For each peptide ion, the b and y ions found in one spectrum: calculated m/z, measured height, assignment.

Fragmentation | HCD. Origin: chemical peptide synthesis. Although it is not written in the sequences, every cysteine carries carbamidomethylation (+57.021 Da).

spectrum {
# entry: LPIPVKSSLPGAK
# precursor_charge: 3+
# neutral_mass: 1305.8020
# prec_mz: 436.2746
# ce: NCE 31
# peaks
147.1128 = 30 y1;
186.6157 = 20 y4++;
211.1441 = 230 b2;
218.1499 = 10 y2;
275.1714 = 20 y3;
324.2282 = 20 b3;
372.2242 = 210 y4;
394.2372 = 90 y8++;
443.7715 = 30 y9++;
485.3082 = 20 y5;
492.2979 = 1000 y10++;
548.8398 = 100 y11++;
572.3402 = 50 y6;
597.3663 = 60 y12++;
659.3723 = 170 y7;
787.4672 = 170 y8;
886.5356 = 40 y9;
983.5884 = 140 y10
}

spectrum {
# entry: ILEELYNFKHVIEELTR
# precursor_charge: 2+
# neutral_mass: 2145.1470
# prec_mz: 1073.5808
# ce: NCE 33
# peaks
175.1190 = 180 y1;
227.1754 = 260 b2;
356.2180 = 290 b3;
485.2606 = 440 b4;
518.2933 = 150 y4;
598.3447 = 160 b5;
647.3359 = 180 y5;
760.4199 = 430 y6;
774.9121 = 280 y12++;
859.4883 = 320 y7;
960.4967 = 210 y15++;
996.5472 = 1000 y8;
1124.6422 = 260 y9;
1271.7107 = 280 y10;
1385.7535 = 430 y11;
1386.7416 = 270 b11;
1548.8169 = 430 y12
}

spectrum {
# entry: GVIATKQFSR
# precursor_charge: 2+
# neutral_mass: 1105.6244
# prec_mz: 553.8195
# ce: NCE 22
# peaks
157.0972 = 90 b2;
175.1190 = 70 y1;
262.1510 = 50 y2;
270.1812 = 340 b3;
333.1901 = 10 y5++;
341.2183 = 170 b4;
383.7140 = 60 y6++;
409.2194 = 60 y3;
419.2325 = 360 y7++;
442.2660 = 120 b5;
466.7636 = 30 b9++;
475.7745 = 1000 y8++;
525.3087 = 40 y9++;
537.2780 = 280 y4;
570.3610 = 40 b6;
665.3729 = 200 y5;
698.4196 = 40 b7;
766.4206 = 320 y6;
837.4577 = 340 y7;
845.4880 = 20 b8;
932.5200 = 20 b9;
950.5418 = 100 y8
}

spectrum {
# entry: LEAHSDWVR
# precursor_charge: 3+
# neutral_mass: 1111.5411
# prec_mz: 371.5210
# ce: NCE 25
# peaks
175.1190 = 147 y1;
226.1186 = 29 b4++;
243.1339 = 88 b2;
274.1874 = 88 y2;
400.1959 = 1000 y6++;
435.7145 = 647 y7++;
451.2299 = 15 b4;
460.2667 = 323 y3;
500.2358 = 971 y8++;
575.2936 = 191 y4;
662.3256 = 750 y5;
799.3846 = 88 y6
}

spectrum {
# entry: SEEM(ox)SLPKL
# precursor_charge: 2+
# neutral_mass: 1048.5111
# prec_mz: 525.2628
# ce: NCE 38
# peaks
132.1019 = 50 y1;
217.0819 = 400 b2;
260.1969 = 300 y2;
357.2496 = 1000 y3;
470.3337 = 60 y4;
493.1599 = 30 b4;
557.3657 = 100 y5;
580.1919 = 20 b5;
704.4011 = 70 y6;
833.4437 = 100 y7
}

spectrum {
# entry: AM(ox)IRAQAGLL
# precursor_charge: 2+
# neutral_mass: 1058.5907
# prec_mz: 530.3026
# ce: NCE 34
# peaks
132.1019 = 380 y1;
219.0798 = 160 b2;
245.1860 = 200 y2;
332.1638 = 50 b3;
344.1840 = 110 b6++;
379.7025 = 100 b7++;
408.2133 = 140 b8++;
464.7553 = 20 b9++;
488.2650 = 50 b4;
494.7841 = 10 y9++;
559.3021 = 40 b5;
687.3607 = 170 b6;
728.4413 = 50 y7;
758.3978 = 90 b7;
815.4193 = 1000 b8;
841.5254 = 100 y8;
928.5033 = 270 b9
}

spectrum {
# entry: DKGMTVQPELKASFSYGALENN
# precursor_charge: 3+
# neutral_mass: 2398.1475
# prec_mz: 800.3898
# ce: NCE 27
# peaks
133.0608 = 720 y1;
244.1292 = 110 b2;
247.1037 = 1000 y2;
376.1463 = 310 y3;
380.6866 = 50 b7++;
432.1911 = 150 b4;
489.2303 = 160 y4;
533.2388 = 100 b5;
617.2889 = 70 y6;
632.3073 = 420 b6;
649.8423 = 110 b12++;
693.3583 = 120 b13++;
707.3541 = 60 y13++;
760.3658 = 920 b7;
766.8925 = 60 b14++;
771.8754 = 60 y14++;
780.3522 = 70 y7;
810.4085 = 190 b15++;
891.9402 = 170 b16++;
920.4509 = 370 b17++;
955.9695 = 970 b18++;
1012.5115 = 390 b19++;
1077.0328 = 450 b20++;
1099.5452 = 200 b10;
1134.0543 = 190 b21++
}

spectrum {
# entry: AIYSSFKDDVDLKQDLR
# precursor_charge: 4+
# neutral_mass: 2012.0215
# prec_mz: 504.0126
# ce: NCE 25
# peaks
185.1284 = 100 b2;
288.2030 = 160 y2;
330.1954 = 20 y5++;
386.7374 = 150 y6++;
493.7851 = 40 y8++;
497.9316 = 10 y12+++;
526.9423 = 40 y13+++;
531.2885 = 50 y4;
555.9529 = 100 y14+++;
608.8120 = 20 y10++;
610.3074 = 1000 y15+++;
648.0021 = 70 y16+++;
659.3835 = 10 y5;
672.8595 = 20 y11++;
746.3937 = 30 y12++;
789.9097 = 30 y13++;
833.4258 = 20 y14++
}

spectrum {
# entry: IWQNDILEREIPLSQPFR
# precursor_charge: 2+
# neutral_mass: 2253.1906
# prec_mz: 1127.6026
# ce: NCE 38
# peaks
175.1190 = 414 y1;
300.1707 = 241 b2;
419.2401 = 310 y3;
428.2292 = 103 b3;
547.2987 = 34 y4;
621.8513 = 345 y10++;
634.3307 = 103 y5;
657.2991 = 172 b5;
742.9146 = 103 y12++;
799.4567 = 1000 y13++;
844.4676 = 759 y7;
957.5516 = 345 y8;
1071.0605 = 103 y17++;
1086.5942 = 276 y9;
1168.6110 = 69 b9;
1297.6536 = 172 b10;
1410.7375 = 138 b11
}

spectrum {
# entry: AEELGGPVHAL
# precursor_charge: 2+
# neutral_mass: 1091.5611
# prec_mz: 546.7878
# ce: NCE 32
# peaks
132.1019 = 20 y1;
201.0870 = 1000 b2;
203.1390 = 30 y2;
268.6632 = 90 y5++;
297.1739 = 20 y6++;
325.6847 = 40 y7++;
330.1296 = 650 b3;
340.1979 = 460 y3;
382.2267 = 40 y8++;
439.2664 = 20 y4;
443.2137 = 40 b4;
500.2351 = 10 b5;
536.3191 = 190 y5;
593.3406 = 210 y6;
650.3621 = 910 y7;
763.4461 = 370 y8;
892.4887 = 220 y9
}

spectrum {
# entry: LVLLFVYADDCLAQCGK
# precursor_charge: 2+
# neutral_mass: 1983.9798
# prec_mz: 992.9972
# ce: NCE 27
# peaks
147.1128 = 10 y1;
204.1343 = 80 y2;
213.1598 = 310 b2;
326.2438 = 520 b3;
364.1649 = 200 y3;
439.3279 = 170 b4;
492.2235 = 130 y4;
563.2606 = 170 y5;
586.3963 = 250 b5;
650.7684 = 10 y11++;
676.3447 = 40 y6;
685.4647 = 150 b6;
700.3027 = 10 y12++;
773.8369 = 10 y13++;
836.3753 = 110 y7;
848.5280 = 30 b7;
919.5651 = 30 b8;
951.4023 = 140 y8;
1066.4292 = 330 y9;
1137.4663 = 540 y10;
1300.5297 = 1000 y11;
1309.6497 = 20 b11;
1399.5980 = 540 y12;
1546.6665 = 510 y13;
1659.7505 = 100 y14;
1772.8346 = 50 y15
}

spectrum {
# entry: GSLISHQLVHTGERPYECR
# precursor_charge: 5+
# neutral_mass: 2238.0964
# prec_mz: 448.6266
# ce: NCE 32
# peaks
145.0608 = 190 b2;
175.1190 = 180 y1;
258.1448 = 30 b3;
335.1496 = 380 y2;
362.6578 = 30 y5++;
435.5315 = 250 y10+++;
440.7083 = 100 y6++;
464.1922 = 40 y3;
468.5544 = 30 y11+++;
505.2296 = 30 y7++;
506.2490 = 60 y12+++;
533.7404 = 480 y8++;
548.9352 = 50 y13+++;
584.2642 = 1000 y9++;
594.6215 = 430 y14+++;
623.6322 = 640 y15+++;
627.2555 = 40 y4;
652.7936 = 620 y10++;
661.3269 = 90 y16+++;
702.3279 = 420 y11++;
724.3083 = 200 y5;
758.8699 = 650 y12++;
822.8992 = 770 y13++;
880.4094 = 20 y6;
891.4286 = 30 y14++
}